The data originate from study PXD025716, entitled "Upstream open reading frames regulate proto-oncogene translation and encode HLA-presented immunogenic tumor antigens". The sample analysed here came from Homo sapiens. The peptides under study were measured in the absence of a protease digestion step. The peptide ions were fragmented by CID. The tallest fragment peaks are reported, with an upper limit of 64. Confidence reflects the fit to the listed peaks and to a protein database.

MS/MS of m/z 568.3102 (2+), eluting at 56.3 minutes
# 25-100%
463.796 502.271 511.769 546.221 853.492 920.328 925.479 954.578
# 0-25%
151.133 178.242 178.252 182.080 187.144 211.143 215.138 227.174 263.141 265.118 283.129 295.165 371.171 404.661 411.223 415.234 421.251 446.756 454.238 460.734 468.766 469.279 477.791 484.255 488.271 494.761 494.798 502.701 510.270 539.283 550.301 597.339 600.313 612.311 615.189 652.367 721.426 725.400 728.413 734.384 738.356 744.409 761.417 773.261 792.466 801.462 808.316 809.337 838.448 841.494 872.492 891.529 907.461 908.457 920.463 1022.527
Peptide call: IPSWLQKTY, near certain, 99%
Chemical formula: C55H82N12O14
Mass error: -1.3 ppm
Matched intensity: 42%
Cleavages seen: 8 of 8
Protein match: Protein unc-13 homolog D (UNC13D, Q70J99)
Taxon: Homo sapiens
Precursor neutral mass: 1134.606 Da
Peak labels: 182.080 is y(1), 211.143 is b(2), 265.118 is y(2)-H2O, 283.129 is y(2), 371.171 is internal PSW, 411.223 is y(3), 454.238 is y(7)-H2O++, 468.766 is b(8)-H2O++, 484.255 is b(4), 511.769 is y(8)++, 539.283 is y(4), 597.339 is b(5), 612.311 is internal PSWLQ, 652.367 is y(5), 725.400 is b(6), 838.448 is y(6), 853.492 is b(7), 907.461 is y(7)-H2O, 908.457 is y(7)-NH3, 925.479 is y(7), 1022.527 is y(8)
Probably mixed in: FPVAGQKLIY (2+), giving 295.165 is y(2), 415.234 is b(4), 600.313 is b(6), 721.426 is y(6), 728.413 is b(7), 792.466 is y(7), 841.494 is b(8), 891.529 is y(8), 954.578 is b(9)